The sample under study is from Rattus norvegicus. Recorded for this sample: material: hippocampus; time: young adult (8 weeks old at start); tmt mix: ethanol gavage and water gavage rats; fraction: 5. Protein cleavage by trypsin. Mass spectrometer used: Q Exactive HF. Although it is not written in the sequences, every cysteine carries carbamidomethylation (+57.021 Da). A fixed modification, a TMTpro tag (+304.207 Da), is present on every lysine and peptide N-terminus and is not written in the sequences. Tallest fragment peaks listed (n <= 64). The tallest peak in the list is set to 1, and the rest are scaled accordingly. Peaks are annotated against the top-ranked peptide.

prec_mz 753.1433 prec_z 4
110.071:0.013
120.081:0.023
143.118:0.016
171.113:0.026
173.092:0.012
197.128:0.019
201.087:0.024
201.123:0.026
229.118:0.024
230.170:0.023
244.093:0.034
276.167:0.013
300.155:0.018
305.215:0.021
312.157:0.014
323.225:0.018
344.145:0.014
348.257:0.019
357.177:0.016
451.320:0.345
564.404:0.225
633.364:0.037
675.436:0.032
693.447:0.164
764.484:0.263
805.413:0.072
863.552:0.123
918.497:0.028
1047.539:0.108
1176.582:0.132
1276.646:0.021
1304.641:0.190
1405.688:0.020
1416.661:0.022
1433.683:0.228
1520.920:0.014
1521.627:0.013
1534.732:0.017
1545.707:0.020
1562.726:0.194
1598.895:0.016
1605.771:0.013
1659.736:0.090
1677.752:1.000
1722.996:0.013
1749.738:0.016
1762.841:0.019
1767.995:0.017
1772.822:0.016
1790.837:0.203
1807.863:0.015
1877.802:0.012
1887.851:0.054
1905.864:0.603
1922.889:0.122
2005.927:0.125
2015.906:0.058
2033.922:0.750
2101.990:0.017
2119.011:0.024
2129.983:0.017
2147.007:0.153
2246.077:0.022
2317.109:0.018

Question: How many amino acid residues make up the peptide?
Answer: 21 residues long.

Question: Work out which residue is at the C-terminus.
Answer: Residue: lysine (K).

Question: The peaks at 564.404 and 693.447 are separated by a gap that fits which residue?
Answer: For a gap of 129.043, the match is glutamate (E), with residue mass 129.043.

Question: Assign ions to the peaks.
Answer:
1677.752,b12
2033.922,b15
1905.864,b14
451.320,y1
764.484,y4
1433.683,b10
564.404,y2
1790.837,b13
1562.726,b11
1304.641,b9
693.447,y3
2147.007,b16
1176.582,b8
2005.927,a15
863.552,y5
1047.539,b7
1659.736,b12-18
805.413,b5
2015.906,b15-18
1887.851,b14-18
633.364,b3
244.093,DQ internal
675.436,y3-18
918.497,b6
171.113,VA internal
201.123,DL-28 internal
229.118,DL internal
201.087,AE internal
2119.011,a16
1416.661,b10-17
2246.077,b17
1276.646,a9
305.215,whole tag
1545.707,b11-17
1405.688,a10
1762.841,a13
2317.109,b18
300.155,VAE internal
1534.732,a11
2129.983,b16-17
357.177,IDQ internal
143.118,VA-28 internal
1772.822,b13-18
344.145,DID internal
173.092,AE-28 internal

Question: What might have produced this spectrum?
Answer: RGDGDLEEQEEDIDQIVAEIK
Chance of being right: 99%

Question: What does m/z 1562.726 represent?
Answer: m/z 1562.726 is assigned as b11, that is, the first 11 residues (RGDGDLEEQEE), charge 1+.

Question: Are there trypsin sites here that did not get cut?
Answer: Yes, 1; the enzyme did not cut after R1.

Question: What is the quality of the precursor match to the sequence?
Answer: m/z calculated: 753.1432. Resulting error: +0.2 ppm.